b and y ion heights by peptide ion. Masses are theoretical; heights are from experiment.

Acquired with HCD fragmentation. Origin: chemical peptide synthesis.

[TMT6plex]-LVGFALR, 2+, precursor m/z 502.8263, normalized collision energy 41
(175.119 100)(y(1)) (288.203 6)(y(2)) (343.254 39)(b(1)) (359.240 5)(y(3)) (442.323 20)(b(2)) (499.344 57)(b(3)) (506.309 4)(y(4)) (563.330 18)(y(5))
(646.413 76)(b(4)) (662.398 27)(y(6)) (717.450 50)(b(5))

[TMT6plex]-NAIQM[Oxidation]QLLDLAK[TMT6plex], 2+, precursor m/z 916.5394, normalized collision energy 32
(344.213 38)(b(1)) (376.276 75)(y(1)) (415.250 58)(b(2)) (447.313 38)(y(2)) (528.334 71)(b(3)) (560.397 100)(y(3)) (656.393 46)(b(4)) (675.424 38)(y(4))
(788.508 25)(y(5)) (803.428 8)(b(5)) (901.592 17)(y(6)) (931.487 8)(b(6)) (1029.651 12)(y(7)) (1044.571 8)(b(7)) (1157.655 4)(b(8)) (1272.682 8)(b(9))
(1304.745 4)(y(9))

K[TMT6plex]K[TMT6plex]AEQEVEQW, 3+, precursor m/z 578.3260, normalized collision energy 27
(205.097 34)(y(1)) (333.156 12)(y(2)) (358.265 4)(b(2)^2) (393.784 3)(b(3)^2) (458.305 10)(b(4)^2) (522.334 13)(b(5)^2) (586.856 75)(b(6)^2) (636.390 97)(b(7)^2)
(700.911 100)(b(8)^2) (764.940 88)(b(9)^2)

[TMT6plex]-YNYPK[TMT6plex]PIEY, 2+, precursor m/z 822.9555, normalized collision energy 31
(311.124 2)(y(2)) (393.234 24)(b(1)) (488.289 1)(y(6)^2) (507.276 33)(b(2)) (521.261 11)(y(4)) (562.829 82)(b(5)^2) (569.821 1)(y(7)^2) (611.355 6)(b(6)^2)
(667.897 55)(b(7)^2) (670.340 48)(b(3)) (732.419 100)(b(8)^2) (767.393 3)(b(4)) (878.518 7)(y(5)) (975.571 61)(y(6)) (1124.651 11)(b(5)) (1138.635 13)(y(7))
(1252.677 16)(y(8))

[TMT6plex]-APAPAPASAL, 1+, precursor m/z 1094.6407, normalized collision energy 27
(301.207 28)(b(1)) (398.260 5)(b(2)) (458.261 38)(y(5)) (469.297 59)(b(3)) (529.298 2)(y(6)) (566.350 3)(b(4)) (626.351 48)(y(7)) (637.387 86)(b(5))
(697.388 4)(y(8)) (734.440 1)(b(6)) (794.441 100)(y(9)) (805.477 15)(b(7)) (892.509 15)(b(8)) (963.546 21)(b(9))

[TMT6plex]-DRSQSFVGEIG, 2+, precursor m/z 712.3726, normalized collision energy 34
(189.123 15)(y(2)) (345.197 9)(b(1)) (402.214 7)(b(5)^2) (475.748 22)(b(6)^2) (501.298 2)(b(2)) (525.282 18)(b(7)^2) (553.793 28)(b(8)^2) (588.330 1)(b(3))
(618.315 100)(b(9)^2) (674.857 13)(b(10)^2) (716.389 2)(b(4)) (803.421 3)(b(5)) (950.489 6)(b(6)) (1049.558 4)(b(7)) (1079.548 4)(y(10)) (1106.579 5)(b(8))
(1235.622 12)(b(9))

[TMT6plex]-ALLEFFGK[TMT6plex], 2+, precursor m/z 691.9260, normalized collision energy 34
(301.207 79)(b(1)) (376.276 19)(y(1)) (414.291 100)(b(2)) (433.297 61)(y(2)) (527.375 72)(b(3)) (580.366 61)(y(3)) (656.418 95)(b(4)) (727.434 89)(y(4))
(803.486 37)(b(5)) (856.477 57)(y(5)) (950.555 22)(b(6)) (969.561 44)(y(6)) (1007.576 8)(b(7)) (1082.645 31)(y(7))

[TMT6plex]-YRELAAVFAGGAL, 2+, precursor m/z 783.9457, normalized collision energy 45
(132.102 46)(y(1)) (203.139 22)(y(2)) (260.160 2)(y(3)) (317.182 1)(y(4)) (393.234 13)(b(1)) (467.271 100)(b(6)^2) (516.806 53)(b(7)^2) (549.335 10)(b(2))
(590.340 29)(b(8)^2) (625.858 8)(b(9)^2) (634.356 2)(y(7)) (654.369 7)(b(10)^2) (678.377 10)(b(3)) (682.880 1)(b(11)^2) (776.430 1)(y(9)) (791.461 8)(b(4))
(862.498 31)(b(5)) (889.514 3)(y(10)) (933.536 61)(b(6)) (1032.604 24)(b(7)) (1179.672 5)(b(8)) (1307.731 1)(b(10))

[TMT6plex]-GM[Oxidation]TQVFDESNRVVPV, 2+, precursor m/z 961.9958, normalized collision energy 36
(215.139 79)(y(2)) (287.192 29)(b(1)) (314.207 7)(y(3)) (434.227 6)(b(2)) (535.275 6)(b(3)) (569.377 12)(y(5)) (663.333 16)(b(4)) (683.420 10)(y(6))
(755.862 7)(b(11)^2) (762.402 16)(b(5)) (770.452 25)(y(7)) (805.396 10)(b(12)^2) (854.930 10)(b(13)^2) (899.495 100)(y(8)) (909.470 11)(b(6)) (1014.521 13)(y(9))
(1024.497 7)(b(7)) (1161.590 22)(y(10)) (1260.658 18)(y(11)) (1388.717 23)(y(12)) (1489.765 8)(y(13))